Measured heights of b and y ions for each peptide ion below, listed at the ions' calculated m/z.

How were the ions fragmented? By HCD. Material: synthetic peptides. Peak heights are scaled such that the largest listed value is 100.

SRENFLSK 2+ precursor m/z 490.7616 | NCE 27
147.113[48] <y1>
234.145[92] <y2>
244.140[3] <b2>
317.651[6] <b5^2>
347.229[10] <y3>
373.183[3] <b3>
374.193[5] <b6^2>
417.709[10] <b7^2>
447.246[2] <y7^2>
487.226[14] <b4>
494.297[5] <y4>
608.340[4] <y5>
634.294[59] <b5>
737.383[8] <y6>
747.378[100] <b6>
834.410[53] <b7>

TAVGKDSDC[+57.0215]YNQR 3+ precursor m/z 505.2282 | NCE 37
173.092[100] <b2>
175.119[27] <y1>
272.160[2] <b3>
290.646[1] <y4^2>
303.178[20] <y2>
370.661[1] <y5^2>
417.220[48] <y3>
457.277[1] <b5>
529.204[1] <y8^2>
580.284[44] <y4>
593.251[28] <y9^2>
621.762[48] <y10^2>
659.336[1] <b7>
671.296[16] <y11^2>
706.815[3] <y12^2>
740.314[68] <y5>
774.363[3] <b8>
855.341[23] <y6>
934.393[1] <b9>
942.373[63] <y7>
1057.400[97] <y8>
1185.495[3] <y9>
1242.517[10] <y10>

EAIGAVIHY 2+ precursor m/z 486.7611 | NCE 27
182.081[3] <y1>
201.087[26] <b2>
266.150[1] <y4^2>
314.171[3] <b3>
319.140[35] <y2>
330.179[1] <y6^2>
371.193[1] <b4>
386.721[15] <y7^2>
396.224[2] <b8^2>
422.240[1] <y8^2>
432.224[14] <y3>
442.230[1] <b5>
531.293[24] <y4>
541.298[1] <b6>
602.330[18] <y5>
659.351[100] <y6>
772.435[22] <y7>
791.441[1] <b8>
843.472[2] <y8>

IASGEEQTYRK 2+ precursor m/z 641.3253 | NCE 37
147.113[4] <y1>
185.128[44] <b2>
272.160[5] <b3>
303.214[6] <y2>
412.717[6] <y6^2>
466.277[10] <y3>
477.238[3] <y7^2>
505.749[16] <y8^2>
549.265[35] <y9^2>
567.325[23] <y4>
584.783[21] <y10^2>
695.383[37] <y5>
824.426[43] <y6>
953.469[11] <y7>
1010.490[32] <y8>
1097.522[100] <y9>
1168.559[44] <y10>

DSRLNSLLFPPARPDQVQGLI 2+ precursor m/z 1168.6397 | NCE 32
132.102[1] <y1>
203.066[3] <b2>
359.167[11] <b3>
472.251[2] <b4>
586.294[3] <b5>
657.393[2] <y6>
673.326[4] <b6>
734.407[9] <b13^2>
782.933[35] <b14^2>
786.410[4] <b7>
840.447[100] <b15^2>
869.473[3] <y8>
899.495[13] <b8>
904.476[4] <b16^2>
1018.040[4] <b18^2>
1025.574[2] <y9>
1046.550[36] <b19^2>
1046.563[36] <b9>
1067.610[2] <y19^2>
1096.611[2] <y10>
1103.092[6] <b20^2>
1111.126[79] <y20^2>
1143.616[2] <b10>

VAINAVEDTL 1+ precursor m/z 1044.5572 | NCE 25
171.113[3] <b2>
233.150[1] <y2>
284.197[4] <b3>
348.177[2] <y3>
398.240[16] <b4>
469.277[96] <b5>
477.219[7] <y4>
568.345[100] <b6>
576.288[12] <y5>
647.325[12] <y6>
697.388[41] <b7>
761.368[18] <y7>
812.415[49] <b8>
874.452[10] <y8>
913.463[56] <b9>
945.489[1] <y9>

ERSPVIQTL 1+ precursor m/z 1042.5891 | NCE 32
286.151[29] <b2>
361.208[11] <y3>
373.183[47] <b3>
474.292[6] <y4>
569.304[12] <b5>
670.413[23] <y6>
682.388[12] <b6>
757.445[9] <y7>
810.447[18] <b7>
911.495[30] <b8>
913.547[100] <y8>

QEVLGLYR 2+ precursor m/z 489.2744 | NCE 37
175.119[30] <y1>
258.108[12] <b2>
338.182[14] <y2>
357.177[5] <b3>
425.245[1] <y7^2>
451.266[9] <y3>
508.288[100] <y4>
621.372[71] <y5>
720.440[53] <y6>
849.483[10] <y7>

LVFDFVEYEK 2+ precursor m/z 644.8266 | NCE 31
147.113[39] <y1>
213.160[41] <b2>
439.219[25] <y3>
568.261[12] <y4>
667.330[9] <y5>
814.398[33] <y6>
929.425[35] <y7>
1076.494[100] <y8>

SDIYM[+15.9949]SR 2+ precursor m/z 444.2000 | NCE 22
175.119[3] <y1>
203.066[25] <b2>
262.151[7] <y2>
316.150[13] <b3>
343.171[31] <y5^2>
400.684[2] <y6^2>
409.186[28] <y3>
479.214[1] <b4>
572.250[100] <y4>
685.334[48] <y5>
800.361[3] <y6>

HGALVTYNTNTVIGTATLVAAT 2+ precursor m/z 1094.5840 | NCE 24
478.277[21] <b5>
636.323[28] <b12^2>
692.865[36] <b13^2>
771.899[47] <b15^2>
807.418[23] <b16^2>
857.942[72] <b17^2>
914.484[38] <b18^2>
964.018[80] <b19^2>
999.536[51] <b20^2>
1172.569[20] <b11>
1271.638[71] <b12>
1384.722[100] <b13>

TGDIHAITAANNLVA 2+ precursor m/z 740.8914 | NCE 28
159.076[1] <b2>
189.123[9] <y2>
274.103[3] <b3>
387.187[2] <b4>
440.730[3] <b9^2>
476.248[4] <b10^2>
533.270[17] <b11^2>
590.291[100] <b12^2>
595.283[7] <b6>
646.833[65] <b13^2>
696.367[5] <b14^2>
708.367[15] <b7>
809.415[6] <b8>
880.452[8] <b9>
951.489[13] <b10>
1065.532[14] <b11>
1179.575[23] <b12>
1292.659[10] <b13>